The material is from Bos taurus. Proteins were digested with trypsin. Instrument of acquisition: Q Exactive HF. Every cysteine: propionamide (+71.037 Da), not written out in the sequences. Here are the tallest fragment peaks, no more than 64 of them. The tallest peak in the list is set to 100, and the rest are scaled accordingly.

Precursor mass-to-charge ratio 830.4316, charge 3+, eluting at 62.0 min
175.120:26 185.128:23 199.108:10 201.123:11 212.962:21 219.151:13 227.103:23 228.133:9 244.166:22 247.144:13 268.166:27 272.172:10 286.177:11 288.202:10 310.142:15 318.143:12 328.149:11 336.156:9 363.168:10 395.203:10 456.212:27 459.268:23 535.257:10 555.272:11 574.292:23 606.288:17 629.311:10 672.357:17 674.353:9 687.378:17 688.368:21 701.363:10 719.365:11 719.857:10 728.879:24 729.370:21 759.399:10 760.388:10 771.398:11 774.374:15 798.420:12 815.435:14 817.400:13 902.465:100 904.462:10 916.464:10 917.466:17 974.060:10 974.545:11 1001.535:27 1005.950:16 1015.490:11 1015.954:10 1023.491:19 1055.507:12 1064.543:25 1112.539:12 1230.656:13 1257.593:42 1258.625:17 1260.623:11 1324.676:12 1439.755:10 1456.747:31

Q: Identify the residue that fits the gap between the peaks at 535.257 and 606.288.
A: The spacing of 71.031 matches alanine (A), whose residue mass is 71.037.

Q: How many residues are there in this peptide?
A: Peptide length = 23 residues.

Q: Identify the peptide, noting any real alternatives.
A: ATYAQALQSVPETQVSQLDNGLR, 0.90

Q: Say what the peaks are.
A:
| m/z | ion |
|---|---|
| 902.465 | y8 |
| 1456.747 | y13 |
| 456.212 | int PETQ |
| 1001.535 | y9 |
| 175.120 | y1 |
| 728.879 | y13^2 |
| 574.292 | y5 |
| 459.268 | y4 |
| 606.288 | b6 |
| 687.378 | y6 |
| 310.142 | int PET-H2O |
| 815.435 | y7 |
| 1230.656 | y11 |
| 318.143 | b3-H2O |
| 798.420 | y7-NH3 |
| 328.149 | int PET |
| 719.365 | b7 |
| 535.257 | b5 |
| 916.464 | b9-H2O |
| 719.857 | y13-H2O^2 |
| 288.202 | y2 |
| 701.363 | b7-H2O |
| 363.168 | int YAQ |
| 336.156 | b3 |

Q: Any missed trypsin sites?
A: There are none.